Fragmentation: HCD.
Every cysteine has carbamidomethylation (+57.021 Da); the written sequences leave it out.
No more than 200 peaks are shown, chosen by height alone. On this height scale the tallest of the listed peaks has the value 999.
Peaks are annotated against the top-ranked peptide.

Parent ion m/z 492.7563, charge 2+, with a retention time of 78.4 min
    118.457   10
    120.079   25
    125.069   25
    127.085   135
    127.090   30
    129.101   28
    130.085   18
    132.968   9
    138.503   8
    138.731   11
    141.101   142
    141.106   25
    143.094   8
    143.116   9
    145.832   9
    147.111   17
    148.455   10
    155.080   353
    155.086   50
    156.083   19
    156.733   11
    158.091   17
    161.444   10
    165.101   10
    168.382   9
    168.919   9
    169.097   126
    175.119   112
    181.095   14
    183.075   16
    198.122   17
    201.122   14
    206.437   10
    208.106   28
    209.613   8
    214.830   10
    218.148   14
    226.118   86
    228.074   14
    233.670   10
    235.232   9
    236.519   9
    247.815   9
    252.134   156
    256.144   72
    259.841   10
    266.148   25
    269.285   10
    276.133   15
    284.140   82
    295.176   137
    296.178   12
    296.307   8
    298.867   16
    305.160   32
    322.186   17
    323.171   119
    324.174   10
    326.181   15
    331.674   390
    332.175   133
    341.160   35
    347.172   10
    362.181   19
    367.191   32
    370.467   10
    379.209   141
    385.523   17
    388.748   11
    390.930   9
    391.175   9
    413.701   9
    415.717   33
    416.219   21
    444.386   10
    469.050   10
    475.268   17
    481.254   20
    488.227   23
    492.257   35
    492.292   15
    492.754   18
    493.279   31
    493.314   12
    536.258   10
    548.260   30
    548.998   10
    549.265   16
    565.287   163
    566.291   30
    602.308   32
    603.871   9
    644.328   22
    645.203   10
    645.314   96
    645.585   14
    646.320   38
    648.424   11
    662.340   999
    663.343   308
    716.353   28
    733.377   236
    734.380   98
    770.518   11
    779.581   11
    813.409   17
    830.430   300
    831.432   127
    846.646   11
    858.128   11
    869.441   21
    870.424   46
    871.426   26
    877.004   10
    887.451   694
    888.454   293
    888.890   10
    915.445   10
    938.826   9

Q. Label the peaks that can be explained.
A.
175.119 → y1 +R
322.186 → y2 +F
379.209 → y3 +G
565.287 → y4 +W
662.340 → y5 +P
331.674 → y5++
733.377 → y6 +A
367.191 → y6++
830.430 → y7 +P
415.717 → y7++
887.451 → y8 +G
155.080 → b2 +PG
252.134 → b3 +P
323.171 → b4 +A
158.091 → y1-NH3
362.181 → y3-NH3
548.260 → y4-NH3
716.353 → y6-NH3
813.409 → y7-NH3
870.424 → y8-NH3
305.160 → b4-H2O
645.314 → b7-H2O
127.085 → a2
295.176 → a4
492.754 → precursor++
141.101 → internal PA-CO
169.097 → internal PA
226.118 → internal GPA
256.144 → internal PW-CO
266.148 → internal PAP
284.140 → internal PW
341.160 → internal PWG
391.175 → internal WGF
488.227 → internal PWGF
120.079 → imm. F
156.083 → b2 isotope
296.178 → a4 isotope
324.174 → b4 isotope
332.175 → y5++ isotope
416.219 → y7++ isotope
549.265 → y4-NH3 isotope
566.291 → y4 isotope
646.320 → b7-H2O isotope
663.343 → y5 isotope
734.380 → y6 isotope
831.432 → y7 isotope
871.426 → y8-NH3 isotope
888.454 → y8 isotope

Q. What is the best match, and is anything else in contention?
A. PGPAPWGFR (near certain, 99%)

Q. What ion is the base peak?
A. m/z 662.340 is y5: the last 5 residues (PWGFR), charge 1+.

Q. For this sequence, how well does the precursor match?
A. From the calculated m/z, 492.7561, an error of +0.3 ppm follows.

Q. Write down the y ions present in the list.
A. y1, y2, y3, y4, y5, y6, y7 and y8.

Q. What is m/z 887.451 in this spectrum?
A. The annotation at m/z 887.451 is y8, which stands for the last 8 residues (GPAPWGFR), charge 1+.